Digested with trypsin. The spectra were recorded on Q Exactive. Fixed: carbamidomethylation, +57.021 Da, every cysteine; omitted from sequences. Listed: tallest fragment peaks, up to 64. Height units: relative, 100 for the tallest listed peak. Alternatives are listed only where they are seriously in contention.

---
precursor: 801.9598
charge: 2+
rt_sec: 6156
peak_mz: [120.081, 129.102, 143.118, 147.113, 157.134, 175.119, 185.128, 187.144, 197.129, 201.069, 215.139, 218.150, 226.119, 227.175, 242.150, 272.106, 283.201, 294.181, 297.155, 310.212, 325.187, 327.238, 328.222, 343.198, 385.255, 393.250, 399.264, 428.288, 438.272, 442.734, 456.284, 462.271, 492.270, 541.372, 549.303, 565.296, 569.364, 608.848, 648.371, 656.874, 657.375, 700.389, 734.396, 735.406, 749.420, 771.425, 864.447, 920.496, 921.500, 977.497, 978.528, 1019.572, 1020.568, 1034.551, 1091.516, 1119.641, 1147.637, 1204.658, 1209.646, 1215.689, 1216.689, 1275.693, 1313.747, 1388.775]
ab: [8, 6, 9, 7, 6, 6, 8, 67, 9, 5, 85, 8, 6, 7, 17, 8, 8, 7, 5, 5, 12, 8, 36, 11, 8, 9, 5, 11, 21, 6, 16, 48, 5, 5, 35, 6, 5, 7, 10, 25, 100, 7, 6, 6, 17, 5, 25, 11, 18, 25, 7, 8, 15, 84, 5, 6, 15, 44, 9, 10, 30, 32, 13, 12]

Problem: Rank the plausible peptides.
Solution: TLLAGIGIDTVSPFAK (secure)

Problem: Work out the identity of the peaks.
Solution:
Imm-F 120.081
y(1)-H2O 129.102
y(1) 147.113
internal LA-CO 157.134
internal LA 185.128
a(2) 187.144
b(2)-H2O 197.129
b(2) 215.139
y(2) 218.150
internal LL 227.175
internal LAG 242.150
b(3)-H2O 310.212
b(3) 328.222
b(4) 399.264
a(5) 428.288
b(5)-H2O 438.272
b(5) 456.284
y(4) 462.271
a(6) 541.372
y(5) 549.303
b(6) 569.364
y(6) 648.371
y(7) 749.420
y(8) 864.447
y(10) 1034.551
y(11) 1147.637
y(12) 1204.658
y(13) 1275.693
y(14) 1388.775

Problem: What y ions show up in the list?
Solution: y1, y2, y4, y5, y6, y7, y8, y10, y11, y12, y13 and y14.

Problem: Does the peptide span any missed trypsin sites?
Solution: Zero.